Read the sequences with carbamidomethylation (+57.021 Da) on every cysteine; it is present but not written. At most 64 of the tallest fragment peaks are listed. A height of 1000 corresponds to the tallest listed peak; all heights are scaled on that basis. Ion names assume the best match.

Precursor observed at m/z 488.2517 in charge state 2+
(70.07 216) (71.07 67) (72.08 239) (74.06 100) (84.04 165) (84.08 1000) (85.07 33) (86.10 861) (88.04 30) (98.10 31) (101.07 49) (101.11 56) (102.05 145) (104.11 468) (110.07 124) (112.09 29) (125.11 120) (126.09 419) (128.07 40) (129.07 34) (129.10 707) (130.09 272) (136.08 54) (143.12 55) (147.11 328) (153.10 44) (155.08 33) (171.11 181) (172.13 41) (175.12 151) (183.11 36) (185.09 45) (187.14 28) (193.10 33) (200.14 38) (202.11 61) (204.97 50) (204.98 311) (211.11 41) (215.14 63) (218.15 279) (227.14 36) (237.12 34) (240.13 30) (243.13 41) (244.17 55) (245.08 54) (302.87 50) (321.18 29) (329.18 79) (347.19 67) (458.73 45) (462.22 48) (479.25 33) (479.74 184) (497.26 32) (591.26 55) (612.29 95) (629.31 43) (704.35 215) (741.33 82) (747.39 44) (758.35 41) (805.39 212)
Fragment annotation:
147.11 → y1
218.15 → y2
347.19 → y3
462.22 → y4
591.26 → y5
704.35 → y6
805.39 → y7
171.11 → b1
629.31 → b5
758.35 → b6
129.10 → y1-H2O
130.09 → y1-NH3
200.14 → y2-H2O
329.18 → y3-H2O
497.26 → b4-NH3
612.29 → b5-NH3
741.33 → b6-NH3
143.12 → a1
244.17 → a2
479.25 → precursor-H2O^2
479.74 → precursor-NH3^2
74.06 → immonium T
84.04 → immonium E-H2O
84.08 → immonium K-NH3
86.10 → immonium L/I
88.04 → immonium D
101.11 → immonium K
102.05 → immonium E
Matches:
1. [+42.0106]-KTLEDEAK (90%)
Mods: acetylation on the N-terminus | Chemical formula: C41H70N10O17 | Precursor error: -3.3 ppm | Matched intensity: 63% | Backbone bonds with an ion: 7 of 7 | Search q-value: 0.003 | Organism: Mus musculus | Observed mass: 974.489 Da

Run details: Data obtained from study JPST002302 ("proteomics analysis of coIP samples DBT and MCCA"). Species of origin: Mus musculus. Sample conditions: genotype: wild type; treatment: anti-MCCA antibody pull-down. Digestion was done with trypsin. MS instrument: Q Exactive | fragmentation: HCD.